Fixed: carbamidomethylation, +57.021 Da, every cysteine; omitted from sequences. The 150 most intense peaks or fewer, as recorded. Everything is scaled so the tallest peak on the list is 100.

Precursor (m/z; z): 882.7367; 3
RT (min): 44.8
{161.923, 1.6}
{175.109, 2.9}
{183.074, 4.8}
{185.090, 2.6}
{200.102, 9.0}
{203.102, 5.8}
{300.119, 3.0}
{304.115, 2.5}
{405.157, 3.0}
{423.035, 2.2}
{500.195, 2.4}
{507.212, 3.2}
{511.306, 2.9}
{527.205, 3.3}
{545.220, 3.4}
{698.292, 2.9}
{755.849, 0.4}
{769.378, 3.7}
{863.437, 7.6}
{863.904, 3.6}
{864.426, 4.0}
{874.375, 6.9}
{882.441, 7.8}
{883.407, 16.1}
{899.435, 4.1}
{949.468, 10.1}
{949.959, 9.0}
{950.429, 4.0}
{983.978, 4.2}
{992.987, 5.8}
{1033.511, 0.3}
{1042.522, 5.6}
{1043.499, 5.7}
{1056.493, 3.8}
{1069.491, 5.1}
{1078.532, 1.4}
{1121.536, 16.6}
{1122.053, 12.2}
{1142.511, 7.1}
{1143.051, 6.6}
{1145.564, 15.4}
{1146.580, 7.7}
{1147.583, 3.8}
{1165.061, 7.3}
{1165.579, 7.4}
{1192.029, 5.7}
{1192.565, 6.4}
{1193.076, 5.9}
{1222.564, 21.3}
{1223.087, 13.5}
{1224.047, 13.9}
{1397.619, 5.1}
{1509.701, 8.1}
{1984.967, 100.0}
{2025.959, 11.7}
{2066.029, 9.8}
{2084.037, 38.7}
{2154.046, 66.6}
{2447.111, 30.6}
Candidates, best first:
  AQYEEQM[Oxidation]QINRDEIQSLYEDK: 90%
PTMs: oxidation on M7 | Chemical formula: C111H172N30O43S | Theoretical neutral mass: 2645.1915 Da | Matched intensity: 23% | Cleavages seen: 5 of 20 | Order taken from the database: A1-Q2, M7-I9, N10-K21
Peak assignments:
| m/z | ion |
|---|---|
| 183.074 | b2-NH3 |
| 200.102 | b2 |
| 864.426 | y7-H2O |
| 874.375 | b14-NH3(2+) |
| 949.468 | y15(2+) |
| 1069.491 | y17-NH3(2+) |
| 1142.511 | y18(2+) |
| 1222.564 | y10-NH3 |
| 1224.047 | y19(2+) |
| 1509.701 | y12 |
| 2025.959 | y16 |
| 2447.111 | y19 |

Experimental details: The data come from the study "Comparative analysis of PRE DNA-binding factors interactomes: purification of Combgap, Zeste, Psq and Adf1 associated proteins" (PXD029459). Derived from Drosophila melanogaster. Affinity purification coupled to mass spectrometry was used to identify proteins associated with four Polycomb Response Element DNA-binding factors (Combgap, Psq, Zeste and Adf1) in Drosophila. Nuclear extracts from S2 cells were immunoprecipitated with polyclonal antibodies against each factor or with non-immune rabbit IgG as a control, each in triplicate. Protein digestion was performed with trypsin. Spectrometer: Orbitrap Fusion Lumos.